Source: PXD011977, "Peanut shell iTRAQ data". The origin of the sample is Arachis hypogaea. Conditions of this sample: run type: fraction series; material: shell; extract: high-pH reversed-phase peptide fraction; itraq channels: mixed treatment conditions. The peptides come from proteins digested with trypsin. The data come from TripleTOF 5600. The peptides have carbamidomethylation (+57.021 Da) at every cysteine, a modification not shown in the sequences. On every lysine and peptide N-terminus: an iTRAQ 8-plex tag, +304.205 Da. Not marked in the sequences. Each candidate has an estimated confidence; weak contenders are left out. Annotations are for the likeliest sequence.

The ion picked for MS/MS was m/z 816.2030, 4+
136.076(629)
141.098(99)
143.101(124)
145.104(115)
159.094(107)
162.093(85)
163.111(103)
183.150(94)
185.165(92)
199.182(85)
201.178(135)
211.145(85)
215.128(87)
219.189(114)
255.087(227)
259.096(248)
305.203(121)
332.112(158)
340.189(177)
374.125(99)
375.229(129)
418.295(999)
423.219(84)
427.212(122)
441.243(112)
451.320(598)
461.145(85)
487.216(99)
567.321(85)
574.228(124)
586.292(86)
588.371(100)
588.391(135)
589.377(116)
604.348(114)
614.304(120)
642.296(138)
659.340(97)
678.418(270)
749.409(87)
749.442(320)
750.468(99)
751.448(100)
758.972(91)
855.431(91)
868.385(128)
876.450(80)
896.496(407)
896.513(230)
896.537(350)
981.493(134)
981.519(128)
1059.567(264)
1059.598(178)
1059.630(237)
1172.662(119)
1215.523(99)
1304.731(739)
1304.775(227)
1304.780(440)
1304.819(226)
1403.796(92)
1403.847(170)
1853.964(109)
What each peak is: 418.295 = b1+; 1304.731 = y8+; 136.076 = imm(Y); 451.320 = y1+; 749.442 = b4+; 678.418 = b3+; 1059.567 = b6+; 896.513 = b5+; 1172.662 = b7+; 604.348 = y7++; 588.371 = y2+; 1403.796 = y9+; 461.145 = int. SDEE
Hits: {"LPYAFYISDEELLVPLETYLHK": "99%"}
Mods: only the fixed ones
Chemical formula: C142[13C]14H237N31[15N]2O42
Calculated monoisotopic mass: 3260.7834 Da
Bond coverage: 11 of 21
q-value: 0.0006
Source protein: NLE domain-containing protein (Ahy_B09g097484, A0A444XPT1)
Protein positions: 58-79
Protein's organism: Arachis hypogaea
Residues the ladder does not order: P2-Y3, S8-L13, L16-L20